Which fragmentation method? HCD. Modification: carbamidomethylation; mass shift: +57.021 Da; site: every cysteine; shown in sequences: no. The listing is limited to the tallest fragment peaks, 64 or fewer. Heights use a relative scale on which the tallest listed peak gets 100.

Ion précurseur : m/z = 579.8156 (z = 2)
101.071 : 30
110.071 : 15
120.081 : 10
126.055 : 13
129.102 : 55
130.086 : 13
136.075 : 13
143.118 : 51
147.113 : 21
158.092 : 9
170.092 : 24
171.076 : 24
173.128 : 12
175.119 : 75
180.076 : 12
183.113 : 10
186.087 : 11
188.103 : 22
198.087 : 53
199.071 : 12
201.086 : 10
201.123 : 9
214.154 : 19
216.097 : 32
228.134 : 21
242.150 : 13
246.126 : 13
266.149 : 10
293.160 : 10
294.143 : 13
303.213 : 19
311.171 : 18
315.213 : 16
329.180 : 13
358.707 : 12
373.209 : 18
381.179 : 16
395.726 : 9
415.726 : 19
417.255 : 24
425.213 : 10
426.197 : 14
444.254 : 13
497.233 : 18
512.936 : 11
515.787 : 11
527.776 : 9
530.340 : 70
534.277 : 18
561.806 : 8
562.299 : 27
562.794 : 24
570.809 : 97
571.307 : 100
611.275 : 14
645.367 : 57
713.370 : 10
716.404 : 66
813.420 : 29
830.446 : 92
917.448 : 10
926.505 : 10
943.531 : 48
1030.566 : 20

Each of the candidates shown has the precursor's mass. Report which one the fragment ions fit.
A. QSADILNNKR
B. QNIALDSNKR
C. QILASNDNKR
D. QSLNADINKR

Answer: D
The counts of b and y ions that match are 7 for A, 5 for B, 6 for C and 14 for D.

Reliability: high
Assigned peaks:
| m/z | ion |
|---|---|
| 101.071 | a1 |
| 158.092 | y1-NH3 |
| 173.128 | int SL-CO |
| 175.119 | y1 |
| 183.113 | int SL-H2O |
| 186.087 | int NA |
| 188.103 | a2 |
| 198.087 | b2-H2O |
| 199.071 | b2-NH3 |
| 201.123 | int SL |
| 216.097 | b2 |
| 228.134 | int LN |
| 303.213 | y2 |
| 311.171 | b3-H2O |
| 329.180 | b3 |
| 358.707 | y6++ |
| 415.726 | y7++ |
| 417.255 | y3 |
| 425.213 | b4-H2O |
| 426.197 | b4-NH3 |
| 497.233 | b5-NH3 |
| 515.787 | y9++ |
| 530.340 | y4 |
| 570.809 | precursor-H2O++ |
| 571.307 | precursor-NH3++ |
| 611.275 | b6-H2O |
| 645.367 | y5 |
| 716.404 | y6 |
| 813.420 | y7-NH3 |
| 830.446 | y7 |
| 926.505 | y8-NH3 |
| 943.531 | y8 |
| 1030.566 | y9 |